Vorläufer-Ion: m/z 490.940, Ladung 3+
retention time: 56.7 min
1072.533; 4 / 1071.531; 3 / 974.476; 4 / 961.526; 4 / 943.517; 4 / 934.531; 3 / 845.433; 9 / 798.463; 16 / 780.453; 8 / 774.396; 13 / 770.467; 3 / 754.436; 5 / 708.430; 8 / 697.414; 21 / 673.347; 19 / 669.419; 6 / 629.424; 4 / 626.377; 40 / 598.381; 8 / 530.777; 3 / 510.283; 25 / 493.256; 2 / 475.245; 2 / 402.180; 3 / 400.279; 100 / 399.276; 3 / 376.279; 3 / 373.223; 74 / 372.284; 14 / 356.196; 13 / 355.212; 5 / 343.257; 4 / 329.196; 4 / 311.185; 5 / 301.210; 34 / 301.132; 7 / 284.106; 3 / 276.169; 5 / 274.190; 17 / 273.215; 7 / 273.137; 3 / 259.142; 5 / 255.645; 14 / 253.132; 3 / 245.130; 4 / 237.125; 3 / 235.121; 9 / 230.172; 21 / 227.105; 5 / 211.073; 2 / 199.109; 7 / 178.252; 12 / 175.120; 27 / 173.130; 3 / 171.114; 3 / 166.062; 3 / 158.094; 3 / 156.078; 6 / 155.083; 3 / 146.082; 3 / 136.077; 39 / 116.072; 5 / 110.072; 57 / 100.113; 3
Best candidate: [TMT6plex]-AVPEATYHPTR (prob. 0.99)
Modifications: a TMT 6/10/11-plex tag on the N-terminus
Chemical formula: C63[13C]4H104N17[15N]O19
Theoretical neutral mass: 1469.7830 Da
Intensity explained: 85%
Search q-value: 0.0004
Protein: Molydopterin dinucleotide-binding region (Dhaf_1904, B8FQQ5)
Termini: one end was not made by the enzyme
Order not fixed by the main ion series: none
Matched peaks:
1072.533; 4 [y9 isotope] / 1071.531; 3 [y9] / 974.476; 4 [y8] / 961.526; 4 [b7] / 943.517; 4 [b7-H2O] / 934.531; 3 [?] / 845.433; 9 [y7] / 798.463; 16 [b6] / 780.453; 8 [b6-H2O] / 774.396; 13 [y6] / 770.467; 3 [a6] / 754.436; 5 [?] / 708.430; 8 [?] / 697.414; 21 [b5] / 673.347; 19 [y5] / 669.419; 6 [a5] / 629.424; 4 [?] / 626.377; 40 [b4] / 598.381; 8 [a4] / 530.777; 3 [?] / 510.283; 25 [y4] / 493.256; 2 [y4-NH3] / 475.245; 2 [?] / 402.180; 3 [internal-TYH] / 400.279; 100 [b2] / 399.276; 3 [?] / 376.279; 3 [?] / 373.223; 74 [y3] / 372.284; 14 [a2] / 356.196; 13 [y3-NH3] / 355.212; 5 [y3-H2O] / 343.257; 4 [?] / 329.196; 4 [?] / 311.185; 5 [?] / 301.210; 34 [b1] / 301.132; 7 [internal-YH] / 284.106; 3 [?] / 276.169; 5 [y2] / 274.190; 17 [?] / 273.215; 7 [a1] / 273.137; 3 [internal-YH-CO] / 259.142; 5 [y2-NH3] / 255.645; 14 [y4++] / 253.132; 3 [?] / 245.130; 4 [?] / 237.125; 3 [?] / 235.121; 9 [internal-HP] / 230.172; 21 [cleaved tag] / 227.105; 5 [internal-PE] / 211.073; 2 [?] / 199.109; 7 [internal-PT] / 178.252; 12 [?] / 175.120; 27 [y1] / 173.130; 3 [?] / 171.114; 3 [internal-PT-CO] / 166.062; 3 [?] / 158.094; 3 [y1-NH3] / 156.078; 6 [?] / 155.083; 3 [?] / 146.082; 3 [?] / 136.077; 39 [imm. Y] / 116.072; 5 [?] / 110.072; 57 [imm. H] / 100.113; 3 [?]

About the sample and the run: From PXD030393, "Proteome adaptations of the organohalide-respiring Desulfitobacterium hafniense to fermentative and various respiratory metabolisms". The sample material stems from Desulfitobacterium hafniense DCB-2. The sample: strain: DCB-2; material: cells; extract: OFF-Gel peptide fraction; fraction: 10. Proteins were digested with trypsin. Recorded with HCD fragmentation (instrument: Orbitrap Fusion Lumos).